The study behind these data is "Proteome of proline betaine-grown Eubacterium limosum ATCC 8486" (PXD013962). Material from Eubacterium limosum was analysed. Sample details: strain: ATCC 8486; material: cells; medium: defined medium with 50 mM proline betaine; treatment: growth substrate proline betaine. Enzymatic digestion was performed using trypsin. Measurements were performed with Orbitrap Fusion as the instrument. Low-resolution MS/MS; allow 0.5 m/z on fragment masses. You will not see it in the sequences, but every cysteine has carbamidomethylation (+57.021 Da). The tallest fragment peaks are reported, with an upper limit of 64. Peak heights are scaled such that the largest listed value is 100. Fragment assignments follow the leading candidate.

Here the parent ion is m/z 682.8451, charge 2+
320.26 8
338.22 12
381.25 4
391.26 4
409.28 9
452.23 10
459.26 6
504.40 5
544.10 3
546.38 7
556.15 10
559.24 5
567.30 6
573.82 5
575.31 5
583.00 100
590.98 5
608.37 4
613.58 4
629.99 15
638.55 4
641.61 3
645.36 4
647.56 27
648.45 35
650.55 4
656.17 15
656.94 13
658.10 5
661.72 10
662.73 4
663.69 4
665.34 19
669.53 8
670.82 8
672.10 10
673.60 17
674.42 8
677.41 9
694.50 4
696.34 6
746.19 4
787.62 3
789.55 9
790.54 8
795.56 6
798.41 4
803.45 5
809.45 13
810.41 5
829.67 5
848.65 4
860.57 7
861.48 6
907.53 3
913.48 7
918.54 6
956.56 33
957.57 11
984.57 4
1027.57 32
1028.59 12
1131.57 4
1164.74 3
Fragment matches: 320.26 [b3-H2O], 338.22 [b3], 391.26 [b4-H2O], 409.28 [b4], 452.23 [y4], 567.30 [y5], 583.00 [y10^2], 669.53 [b6], 696.34 [y6], 798.41 [b7], 809.45 [y7], 810.41 [y7 M+1], 913.48 [b8], 956.56 [y8], 957.57 [y8 M+1], 984.57 [b9], 1027.57 [y9], 1028.59 [y9 M+1], 1131.57 [b10], 1164.74 [y10]
Peptide matches:
- SLHAFLEDAFSK | 0.99
Mods: none | Precursor error: -1.1 ppm | Cleavages seen: 9 of 11 | Measured neutral mass: 1363.676 Da | Order not shown by the fragments: S1-L2, S11-K12